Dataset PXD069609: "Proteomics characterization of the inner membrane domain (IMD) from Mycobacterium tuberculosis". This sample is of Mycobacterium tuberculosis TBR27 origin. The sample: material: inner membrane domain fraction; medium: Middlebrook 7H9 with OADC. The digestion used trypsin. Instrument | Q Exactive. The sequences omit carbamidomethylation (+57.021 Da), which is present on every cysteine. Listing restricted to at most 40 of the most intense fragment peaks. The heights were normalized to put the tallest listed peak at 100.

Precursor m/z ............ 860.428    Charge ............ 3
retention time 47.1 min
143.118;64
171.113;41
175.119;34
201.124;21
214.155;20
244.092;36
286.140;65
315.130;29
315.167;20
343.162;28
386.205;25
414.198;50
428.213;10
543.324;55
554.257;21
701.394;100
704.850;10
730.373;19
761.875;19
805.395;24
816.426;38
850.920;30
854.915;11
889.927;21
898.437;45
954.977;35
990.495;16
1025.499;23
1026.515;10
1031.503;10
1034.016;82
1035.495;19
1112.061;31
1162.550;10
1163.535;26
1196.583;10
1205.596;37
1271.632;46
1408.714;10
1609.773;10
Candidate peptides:
#1 AVDAGVSAISVSNHGGNNLDGTPASIR - 99%
Modifications: none
Matched intensity: 77%
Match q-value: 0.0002
Protein match: Pre-mycofactocin synthase (mftD, P9WND7)
Protein positions: 265-291
Measured neutral mass: 2578.262 Da
Assigned peaks:
701.394  y7
1034.016  y21^2
286.140  b3
143.118  a2
543.324  y5
414.198  b5
1271.632  y13
898.437  y18^2
171.113  b2
816.426  y8
244.092  internal DAG
954.977  y19^2
175.119  y1
1112.061  y23^2
343.162  internal NLD
386.205  a5
805.395  y16^2
889.927  y18-17^2
201.124  internal IS
315.167  internal AGVS
761.875  y15^2
990.495  y20^2
854.915  y17^2
1609.773  y16
704.850  y14^2
1026.515  y10-17